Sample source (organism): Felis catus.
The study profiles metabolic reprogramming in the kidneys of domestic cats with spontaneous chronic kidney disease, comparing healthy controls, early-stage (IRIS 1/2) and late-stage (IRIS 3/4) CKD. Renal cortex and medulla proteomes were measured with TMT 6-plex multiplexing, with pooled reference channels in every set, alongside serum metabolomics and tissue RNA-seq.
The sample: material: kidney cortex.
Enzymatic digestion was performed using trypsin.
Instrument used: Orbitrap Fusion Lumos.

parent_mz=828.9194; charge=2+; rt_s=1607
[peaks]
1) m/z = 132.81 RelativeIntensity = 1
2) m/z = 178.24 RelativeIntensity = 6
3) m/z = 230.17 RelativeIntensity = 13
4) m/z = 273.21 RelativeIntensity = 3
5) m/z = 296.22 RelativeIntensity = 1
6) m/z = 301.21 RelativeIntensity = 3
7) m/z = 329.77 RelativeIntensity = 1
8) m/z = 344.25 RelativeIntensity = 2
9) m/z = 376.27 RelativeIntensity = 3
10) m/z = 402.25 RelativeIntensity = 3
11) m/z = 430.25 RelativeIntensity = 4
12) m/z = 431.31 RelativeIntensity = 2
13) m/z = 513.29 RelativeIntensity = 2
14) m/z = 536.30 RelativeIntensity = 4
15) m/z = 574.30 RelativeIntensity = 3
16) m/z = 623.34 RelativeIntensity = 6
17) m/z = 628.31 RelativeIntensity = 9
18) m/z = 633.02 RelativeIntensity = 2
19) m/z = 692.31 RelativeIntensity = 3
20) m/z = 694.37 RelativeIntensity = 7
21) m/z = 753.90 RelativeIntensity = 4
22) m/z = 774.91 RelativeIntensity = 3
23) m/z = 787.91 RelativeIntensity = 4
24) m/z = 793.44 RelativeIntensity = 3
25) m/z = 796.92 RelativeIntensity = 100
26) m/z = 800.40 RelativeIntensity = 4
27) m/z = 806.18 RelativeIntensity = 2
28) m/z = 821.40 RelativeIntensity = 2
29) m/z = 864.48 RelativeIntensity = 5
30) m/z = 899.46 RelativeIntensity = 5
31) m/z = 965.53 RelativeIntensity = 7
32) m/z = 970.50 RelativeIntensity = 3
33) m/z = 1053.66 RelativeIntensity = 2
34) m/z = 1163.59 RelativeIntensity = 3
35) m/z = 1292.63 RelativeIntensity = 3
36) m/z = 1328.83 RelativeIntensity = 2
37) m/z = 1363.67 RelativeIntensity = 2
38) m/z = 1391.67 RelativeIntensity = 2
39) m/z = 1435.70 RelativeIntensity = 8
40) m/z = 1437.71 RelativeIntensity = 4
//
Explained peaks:
230.17 intact tag
273.21 a1
301.21 b1
376.27 y1
402.25 a2
430.25 b2
513.29 b3-CH4SO
536.30 y2
623.34 y3
628.31 b4-CH4SO
692.31 b4
694.37 y4
793.44 y5
796.92 precursor-CH4SO(2+)
800.40 b6-CH4SO
864.48 y6
899.46 b7-CH4SO
965.53 y7
970.50 b8-CH4SO
1163.59 y9-CH4SO
1292.63 y10-CH4SO
Putative peptide: [+229.1629]-AEM[+15.9949]DTAVASC[+57.0215]K[+229.1629]
Confidence: 99%
Mods: a TMT 6/10/11-plex tag on the N-terminus, oxidation on M3, carbamidomethylation on C10 and a TMT 6/10/11-plex tag on K11; Precursor mass error: -1.3 ppm; Bonds covered: 9 of 10; From protein: methylmalonate-semialdehyde dehydrogenase (CoA acylating) (ALDH6A1, A0ABI8AAA9); Taxon: Felis catus; Neutral mass: 1655.824 Da; Residues whose order the peaks leave open: M3-D4